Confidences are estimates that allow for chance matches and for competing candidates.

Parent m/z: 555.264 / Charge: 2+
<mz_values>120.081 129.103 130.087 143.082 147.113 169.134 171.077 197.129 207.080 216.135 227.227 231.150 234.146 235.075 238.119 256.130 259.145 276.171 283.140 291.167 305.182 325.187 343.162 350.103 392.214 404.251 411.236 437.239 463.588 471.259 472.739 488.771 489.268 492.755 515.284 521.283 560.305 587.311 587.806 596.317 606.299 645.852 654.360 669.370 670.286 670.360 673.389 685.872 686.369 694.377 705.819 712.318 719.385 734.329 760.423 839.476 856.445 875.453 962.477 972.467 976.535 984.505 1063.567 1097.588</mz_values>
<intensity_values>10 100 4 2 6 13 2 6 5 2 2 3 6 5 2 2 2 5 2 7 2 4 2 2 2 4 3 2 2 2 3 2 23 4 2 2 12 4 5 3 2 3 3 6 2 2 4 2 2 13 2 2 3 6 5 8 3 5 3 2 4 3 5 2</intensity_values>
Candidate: M(+15.99)SDSLAPSASK (99%)
Mods: oxidation on M1 | Calculated mass: 1108.5070 Da | Bonds covered: 10 of 10 | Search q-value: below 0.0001 | Source protein: Myosin-11a isoform X1 (myh11a, A0A8M9QFE6) | Position in protein: 641-651 | Protein's organism: Danio rerio | Observed mass: 1108.513 Da | Residues whose order the peaks leave open: none
Identified fragments: y1-H2O = 129.103; y1-NH3 = 130.087; y1 = 147.113; b2-CH4SO = 171.077; a2 = 207.080; y2-H2O = 216.135; y2 = 234.146; b2 = 235.075; internal APS-H2O = 238.119; internal APS = 256.130; y3 = 305.182; internal PSAS = 343.162; b3 = 350.103; y4 = 392.214; y5-H2O = 471.259; y10-H2O^2 = 472.739; y5 = 489.268; y6 = 560.305; y7 = 673.389; y8 = 760.423; y9 = 875.453; y10 = 962.477

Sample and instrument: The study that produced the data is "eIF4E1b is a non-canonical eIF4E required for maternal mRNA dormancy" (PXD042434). This one is from Danio rerio. The proteins underwent trypsin digestion. Fragmentation | HCD.